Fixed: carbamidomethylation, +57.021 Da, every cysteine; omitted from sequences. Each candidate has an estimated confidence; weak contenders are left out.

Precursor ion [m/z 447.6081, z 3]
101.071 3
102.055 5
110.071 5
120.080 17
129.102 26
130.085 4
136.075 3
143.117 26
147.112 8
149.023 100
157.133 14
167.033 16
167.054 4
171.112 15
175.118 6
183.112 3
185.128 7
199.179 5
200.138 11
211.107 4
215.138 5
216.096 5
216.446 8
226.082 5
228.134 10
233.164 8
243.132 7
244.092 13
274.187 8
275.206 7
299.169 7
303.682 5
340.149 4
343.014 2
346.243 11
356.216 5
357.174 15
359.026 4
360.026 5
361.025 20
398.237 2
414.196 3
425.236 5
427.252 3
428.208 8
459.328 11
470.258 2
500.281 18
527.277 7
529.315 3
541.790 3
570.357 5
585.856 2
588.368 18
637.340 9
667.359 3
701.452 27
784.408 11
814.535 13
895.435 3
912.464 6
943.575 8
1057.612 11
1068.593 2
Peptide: VALNEIIEIAKK
Estimated confidence: 0.99
Mods: none | Formula: C61H109N15O18 | Mass error: -3.7 ppm | Bond coverage: 10 of 11 | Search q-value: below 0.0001 | From protein: Transcription antitermination protein NusB (nusB, Q8DSE9) | Position in protein: 109-120 | Organism: Streptococcus mutans
Assignments:
102.055,immonium E
129.102,y1-H2O
130.085,y1-NH3
143.117,a2
147.112,y1
171.112,b2
275.206,y2
299.169,internal-ALN
346.243,y3
356.216,internal-EII
357.174,internal-LNE
398.237,b4
427.252,internal-IEIA
459.328,y4
470.258,internal-LNEI
527.277,b5
529.315,y9(2+)
570.357,y5-H2O
585.856,y10(2+)
588.368,y5
701.452,y6
814.535,y7
943.575,y8
1057.612,y9
Probably mixed in: IFGIQFHPEVR/3 at m/z 448.25, with y1 175.118, y2 274.187, y4 500.281, y5 637.340, y6 784.408, y7 912.464

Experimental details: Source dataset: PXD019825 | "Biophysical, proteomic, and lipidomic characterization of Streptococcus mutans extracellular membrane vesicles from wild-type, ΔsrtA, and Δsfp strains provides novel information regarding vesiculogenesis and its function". Organism(s): Streptococcus mutans serotype C. Conditions of this sample: material: cytoplasmic membrane; medium: Terleckyj defined medium; genotype: wild type. Digestion was done with trypsin. The instrument was Q Exactive HF.